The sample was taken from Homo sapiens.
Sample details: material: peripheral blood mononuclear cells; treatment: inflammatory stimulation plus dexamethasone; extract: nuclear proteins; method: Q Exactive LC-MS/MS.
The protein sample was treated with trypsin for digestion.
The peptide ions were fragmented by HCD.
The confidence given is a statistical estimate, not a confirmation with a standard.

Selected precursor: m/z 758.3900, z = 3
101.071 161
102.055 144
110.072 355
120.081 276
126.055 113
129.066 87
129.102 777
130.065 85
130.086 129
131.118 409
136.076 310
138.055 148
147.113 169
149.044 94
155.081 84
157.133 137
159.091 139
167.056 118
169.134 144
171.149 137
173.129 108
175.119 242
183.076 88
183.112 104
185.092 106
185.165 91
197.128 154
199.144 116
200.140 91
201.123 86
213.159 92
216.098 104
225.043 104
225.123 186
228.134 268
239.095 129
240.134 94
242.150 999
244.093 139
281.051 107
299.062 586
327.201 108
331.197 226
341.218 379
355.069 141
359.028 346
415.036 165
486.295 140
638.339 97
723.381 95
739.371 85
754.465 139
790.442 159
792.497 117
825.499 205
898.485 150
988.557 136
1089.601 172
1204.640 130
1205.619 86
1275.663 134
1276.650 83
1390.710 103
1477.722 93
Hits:
  LQVVLNESN(deam)ADTYAGRPLPSK (confidence 90%)
PTMs: deamidation on N9
Formula: C99H161N27O34
Calculated monoisotopic mass: 2272.1699 Da
Matched intensity: 42%
Cleavages seen: 12 of 20
Source protein: Structural maintenance of chromosomes flexible hinge domain-containing protein 1 (SMCHD1, A6NHR9)
Location: 792-812
Stretches of unproven order: L1-Q2, V4-E7, G15-L18, P19-S20
What each peak is: 147.113 = y_1; 331.197 = y_3; 754.465 = y_7; 825.499 = y_8; 988.557 = y_9; 1089.601 = y_10; 1204.640 = y_11; 1275.663 = y_12; 638.339 = y_12²⁺; 1390.710 = y_13; 1477.722 = y_14; 739.371 = y_14²⁺; 242.150 = b_2; 341.218 = b_3; 129.102 = y_1-H2O; 130.086 = y_1-NH3; 225.123 = b_2-NH3; 327.201 = int(QVV); 101.071 = imm(Q); 102.055 = imm(E); 136.076 = imm(Y)